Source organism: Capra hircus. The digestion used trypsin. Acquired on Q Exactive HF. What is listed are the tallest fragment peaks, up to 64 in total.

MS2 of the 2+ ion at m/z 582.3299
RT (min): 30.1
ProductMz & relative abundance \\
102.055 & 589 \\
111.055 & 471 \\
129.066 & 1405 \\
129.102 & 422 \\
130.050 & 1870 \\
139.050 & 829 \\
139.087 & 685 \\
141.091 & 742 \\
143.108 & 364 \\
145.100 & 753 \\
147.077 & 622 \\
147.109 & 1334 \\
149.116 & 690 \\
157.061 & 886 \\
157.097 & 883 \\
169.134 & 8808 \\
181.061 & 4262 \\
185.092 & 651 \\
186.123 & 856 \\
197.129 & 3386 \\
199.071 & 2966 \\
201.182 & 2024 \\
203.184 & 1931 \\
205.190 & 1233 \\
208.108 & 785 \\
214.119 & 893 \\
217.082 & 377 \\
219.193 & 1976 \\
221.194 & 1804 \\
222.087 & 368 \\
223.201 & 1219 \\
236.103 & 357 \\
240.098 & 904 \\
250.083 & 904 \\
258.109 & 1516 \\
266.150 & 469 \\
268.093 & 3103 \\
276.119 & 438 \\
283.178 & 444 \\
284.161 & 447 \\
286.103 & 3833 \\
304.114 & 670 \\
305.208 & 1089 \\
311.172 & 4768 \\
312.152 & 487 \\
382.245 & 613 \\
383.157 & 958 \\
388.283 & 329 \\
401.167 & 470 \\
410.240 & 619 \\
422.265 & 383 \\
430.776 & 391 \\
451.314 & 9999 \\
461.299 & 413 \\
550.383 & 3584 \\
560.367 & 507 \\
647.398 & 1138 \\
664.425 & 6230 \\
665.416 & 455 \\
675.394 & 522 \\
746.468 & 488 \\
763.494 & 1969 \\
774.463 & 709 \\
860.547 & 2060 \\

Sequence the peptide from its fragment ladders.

The precursor sits at m/z 582.3299 with charge 2+, so the neutral mass is 1162.645 Da.

The y series is read from the C-terminus and starts from water plus a proton (19.018):
y1 451.314: +432.296 = K(+304.21)
y2 550.383: +99.069 = V
y3 664.425: +114.042 = N
y4 763.494: +99.069 = V
y5 860.547: +97.053 = P
From the last y ion to the whole peptide (MH+): 303.11 = a stretch that the mass alone does not identify

b ladder (N-terminus first), start = proton (1.007):
b1 130.050: +129.043 = maybe E
b2 217.082: +87.032 = S
b3 304.114: +87.032 = S
b4 401.167: +97.053 = P

Reading, N- to C-terminus: <gap 129.043>SSPVNVK[iTRAQ8plex] (unresolved stretches are given as masses).

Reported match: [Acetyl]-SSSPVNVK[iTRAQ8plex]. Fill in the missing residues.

Gap 129.043 -> [Acetyl]-S (129.043)
Whole peptide: calculated 1162.650 Da, measured 1162.645.

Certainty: 0.99
Annotation: 451.31 (y1), 169.13 (internal-PV-CO), 664.43 (y3), 311.17 (internal-PVN), 286.10 (b3-H2O), 550.38 (y2), 197.13 (internal-PV), 199.07 (b2-H2O), 860.55 (y5), 763.49 (y4), 130.05 (b1), 647.40 (y3-NH3), 383.16 (b4-H2O), 214.12 (internal-VN), 157.10 (internal-SP-CO), 186.12 (internal-VN-CO), 304.11 (b3), 185.09 (internal-SP), 410.24 (internal-PVNV), 382.25 (y4^2), 102.06 (a1), 746.47 (y4-NH3), 401.17 (b4), 266.15 (internal-SPV-H2O), 284.16 (internal-SPV), 276.12 (a3), 430.78 (y5^2), 422.27 (y5-NH3^2), 217.08 (b2)